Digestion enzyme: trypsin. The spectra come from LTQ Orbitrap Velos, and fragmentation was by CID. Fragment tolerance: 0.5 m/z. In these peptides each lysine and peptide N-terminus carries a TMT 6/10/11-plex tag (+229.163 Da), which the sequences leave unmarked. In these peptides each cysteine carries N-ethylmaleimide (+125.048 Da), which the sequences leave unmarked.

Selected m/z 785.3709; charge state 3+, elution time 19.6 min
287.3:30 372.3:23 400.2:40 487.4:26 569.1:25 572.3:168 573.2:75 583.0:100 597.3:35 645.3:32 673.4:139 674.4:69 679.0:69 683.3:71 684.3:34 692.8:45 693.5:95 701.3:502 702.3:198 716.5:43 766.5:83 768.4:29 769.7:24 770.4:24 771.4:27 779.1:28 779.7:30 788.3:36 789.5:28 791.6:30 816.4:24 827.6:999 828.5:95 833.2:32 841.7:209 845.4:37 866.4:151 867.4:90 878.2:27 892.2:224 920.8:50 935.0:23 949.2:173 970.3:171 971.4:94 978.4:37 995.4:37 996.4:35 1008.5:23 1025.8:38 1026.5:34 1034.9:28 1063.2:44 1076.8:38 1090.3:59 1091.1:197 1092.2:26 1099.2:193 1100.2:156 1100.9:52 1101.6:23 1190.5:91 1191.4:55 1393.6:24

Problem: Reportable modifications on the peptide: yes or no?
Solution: No modifications to list.

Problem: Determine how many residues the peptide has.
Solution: Number of residues: 21.

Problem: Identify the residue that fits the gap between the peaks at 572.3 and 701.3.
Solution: Gap of 129.0 observed, consistent with residue mass 129.0 for glutamate (E).

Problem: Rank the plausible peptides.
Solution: GISGEDGYRGYPGDEGGPGER, probability 99%

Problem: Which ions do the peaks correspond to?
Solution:
- y6, 572.3
- y7, 701.3
- y8, 816.4
- y10, 970.3
- y12, 1190.5
- y16^2, 841.7
- b2, 400.2
- b3, 487.4
- b5, 673.4
- b6, 788.3
- b7, 845.4
- b8, 1008.5
- b9^2, 583.0
- b11^2, 692.8
- b14^2, 827.6
- b15^2, 892.2
- b17^2, 949.2
- y7-18, 683.3
- a2, 372.3
- a5, 645.3
- y6 iso1, 573.2
- b5 iso1, 674.4
- y7-18 iso1, 684.3
- y7 iso1, 702.3
- y10 iso1, 971.4
- y12 iso1, 1191.4

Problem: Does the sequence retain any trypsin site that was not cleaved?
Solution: 1 missed, following R9.

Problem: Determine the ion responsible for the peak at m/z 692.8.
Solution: At m/z 692.8 the ion is b11^2, which denotes the first 11 residues (GISGEDGYRGY), charge 2+.